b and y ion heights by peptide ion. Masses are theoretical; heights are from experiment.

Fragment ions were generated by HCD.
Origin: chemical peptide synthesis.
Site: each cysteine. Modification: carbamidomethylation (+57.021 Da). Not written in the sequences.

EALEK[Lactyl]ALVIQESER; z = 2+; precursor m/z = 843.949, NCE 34
175.1190 = 33 <y1>
201.0870 = 29 <b2>
314.1711 = 9 <b3>
391.1936 = 15 <y3>
443.2137 = 5 <b4>
520.2361 = 8 <y4>
643.3297 = 3 <b5>
648.2947 = 28 <y5>
714.3668 = 7 <b6>
761.3788 = 67 <y6>
827.4509 = 3 <b7>
860.4472 = 69 <y7>
973.5313 = 76 <y8>
1039.6034 = 16 <b9>
1044.5684 = 100 <y9>
1244.6844 = 40 <y10>
1373.7271 = 22 <y11>
1486.8112 = 4 <y12>

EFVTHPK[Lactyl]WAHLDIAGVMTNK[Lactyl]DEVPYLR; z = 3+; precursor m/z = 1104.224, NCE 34
175.1190 = 58 <y1>
277.1183 = 39 <b2>
288.2030 = 14 <y2>
376.1867 = 14 <b3>
546.2902 = 9 <y8++>
548.3191 = 95 <y4>
614.2933 = 32 <b5>
647.3875 = 34 <y5>
653.3224 = 18 <b10++>
653.8355 = 22 <y10++>
767.3779 = 100 <b12++>
776.4301 = 50 <y6>
823.9199 = 13 <b13++>
887.9492 = 13 <b15++>
891.4570 = 28 <y7>
911.4622 = 18 <b7>
1091.5731 = 16 <y8>
1097.5415 = 14 <b8>
1168.5786 = 38 <b9>
1205.6161 = 21 <y9>
1306.6637 = 51 <y10>
1437.7042 = 59 <y11>
1536.7727 = 17 <y12>
1593.7941 = 41 <y13>
1664.8312 = 28 <y14>
1777.9153 = 11 <y15>

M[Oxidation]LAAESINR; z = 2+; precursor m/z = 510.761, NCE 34
175.1190 = 28 <y1>
261.1267 = 29 <b2>
289.1619 = 6 <y2>
332.1638 = 25 <b3>
402.2459 = 6 <y3>
403.2010 = 2 <b4>
489.2780 = 32 <y4>
618.3206 = 24 <y5>
689.3577 = 65 <y6>
760.3948 = 100 <y7>
873.4789 = 12 <y8>

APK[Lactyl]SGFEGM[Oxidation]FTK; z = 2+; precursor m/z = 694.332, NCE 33
147.1128 = 24 <y1>
169.0972 = 21 <b2>
248.1605 = 19 <y2>
369.2133 = 100 <b3>
395.1925 = 3 <b7++>
395.2289 = 18 <y3>
456.2453 = 14 <b4>
513.2667 = 2 <b5>
542.2643 = 4 <y4>
599.2858 = 21 <y5>
610.2868 = 8 <y10++>
621.2790 = 1 <b11++>
658.8132 = 83 <y11++>
660.3351 = 2 <b6>
728.3284 = 11 <y6>
789.3777 = 3 <b7>
846.3992 = 4 <b8>
875.3968 = 7 <y7>
932.4182 = 31 <y8>
993.4346 = 4 <b9>
1019.4503 = 90 <y9>
1219.5664 = 36 <y10>
1316.6191 = 2 <y11>

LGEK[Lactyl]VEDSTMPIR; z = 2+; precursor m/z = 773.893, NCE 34
171.1128 = 15 <b2>
175.1190 = 25 <y1>
288.2030 = 9 <y2>
300.1554 = 6 <b3>
385.2558 = 39 <y3>
500.2715 = 26 <b4>
516.2963 = 6 <y4>
599.3399 = 5 <b5>
617.3439 = 10 <y5>
704.3760 = 39 <y6>
819.4029 = 37 <y7>
930.4415 = 10 <b8>
948.4455 = 100 <y8>
1047.5139 = 82 <y9>
1247.6300 = 19 <y10>
1376.6726 = 3 <y11>
1433.6941 = 7 <y12>

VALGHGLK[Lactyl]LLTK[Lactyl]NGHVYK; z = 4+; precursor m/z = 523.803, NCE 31
147.1128 = 100 <y1>
171.1128 = 72 <b2>
205.1259 = 1 <y3++>
239.6423 = 1 <b5++>
268.1530 = 4 <b6++>
273.6554 = 2 <y4++>
284.1969 = 4 <b3>
302.1661 = 6 <y5++>
310.1761 = 38 <y2>
359.1876 = 13 <y6++>
409.2445 = 20 <y3>
424.7531 = 2 <b8++>
459.2456 = 14 <y7++>
459.2818 = 1 <b12+++>
478.2773 = 8 <b5>
497.2961 = 2 <b13+++>
509.7694 = 30 <y8++>
535.2987 = 6 <b6>
538.9786 = 2 <y13+++>
546.3035 = 6 <y4>
566.3115 = 18 <y9++>
584.6649 = 7 <y14+++>
603.3250 = 15 <y5>
603.6721 = 11 <y15+++>
622.8535 = 12 <y10++>
641.3668 = 6 <y16+++>
648.3828 = 6 <b7>
665.0458 = 17 <y17+++>
717.3679 = 46 <y6>
722.9116 = 1 <y11++>
779.4536 = 7 <y12++>
807.9643 = 3 <y13++>
842.4807 = 5 <b15++>
848.4988 = 8 <b8>
876.4938 = 1 <y14++>
905.0045 = 7 <y15++>
917.4839 = 28 <y7>
961.5829 = 9 <b9>
1018.5316 = 55 <y8>
1131.6157 = 18 <y9>
1244.6997 = 7 <y10>
1444.8158 = 1 <y11>

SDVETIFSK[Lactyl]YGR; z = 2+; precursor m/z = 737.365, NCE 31
175.1190 = 11 <y1>
203.0663 = 19 <b2>
232.1404 = 10 <y2>
302.1347 = 27 <b3>
395.2037 = 17 <y3>
415.2138 = 5 <y6++>
431.1772 = 12 <b4>
471.7558 = 1 <y7++>
532.2249 = 9 <b5>
595.3198 = 14 <y4>
645.3090 = 2 <b6>
682.3519 = 44 <y5>
792.3774 = 1 <b7>
829.4203 = 100 <y6>
879.4094 = 1 <b8>
942.5043 = 36 <y7>
1043.5520 = 48 <y8>
1079.5255 = 1 <b9>
1172.5946 = 26 <y9>
1271.6631 = 3 <y10>